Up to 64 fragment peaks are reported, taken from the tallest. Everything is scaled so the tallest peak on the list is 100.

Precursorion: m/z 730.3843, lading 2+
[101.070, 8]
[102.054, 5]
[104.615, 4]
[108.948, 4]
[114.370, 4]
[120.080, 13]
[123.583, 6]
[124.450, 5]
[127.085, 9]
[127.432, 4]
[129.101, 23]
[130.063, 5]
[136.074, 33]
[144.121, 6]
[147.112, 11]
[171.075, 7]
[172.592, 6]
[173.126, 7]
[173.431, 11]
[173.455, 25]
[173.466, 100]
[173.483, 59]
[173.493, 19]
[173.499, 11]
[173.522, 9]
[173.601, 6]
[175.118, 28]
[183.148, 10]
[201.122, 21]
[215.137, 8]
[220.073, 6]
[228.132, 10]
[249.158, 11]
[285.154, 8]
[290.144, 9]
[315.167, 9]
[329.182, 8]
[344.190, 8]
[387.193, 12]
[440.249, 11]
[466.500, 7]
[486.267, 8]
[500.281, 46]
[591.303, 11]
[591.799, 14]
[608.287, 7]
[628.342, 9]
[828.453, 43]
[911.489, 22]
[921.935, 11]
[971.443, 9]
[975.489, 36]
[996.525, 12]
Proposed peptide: LSGNLM[Oxidation]VTQPLDR - 0.99
Mods: oxidation on M6 | Formula: C61H106N18O21S | Calculated mass: 1458.7501 Da | Precursor mass error: +2.7 ppm | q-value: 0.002 | Measured neutral mass: 1458.754 Da | Order not shown by the fragments: L1-S2, G3-L5, V7-T8, P10-L11
Explained peaks:
y1 +R 175.118
y2 +D 290.144
y4 +PL 500.281
y5 +Q 628.342
y7 +VT 828.453
y8 +M[Oxidation] 975.489
b2 +LS 201.122
y8-CH4SO 911.489
a2 173.126
int. GNL 285.154
int. VTQ 329.182
int. TQPL 440.249
Imm-Q 101.070

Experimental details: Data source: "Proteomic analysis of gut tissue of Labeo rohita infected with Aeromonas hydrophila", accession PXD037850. Sampled organism(s): Labeo rohita. Experimental condition: material: intestine tissue; treatment: vehicle (PBS injection); time: 48 hours post infection. The proteins had been digested by trypsin. Fragmentation: HCD; instrument: Orbitrap Fusion.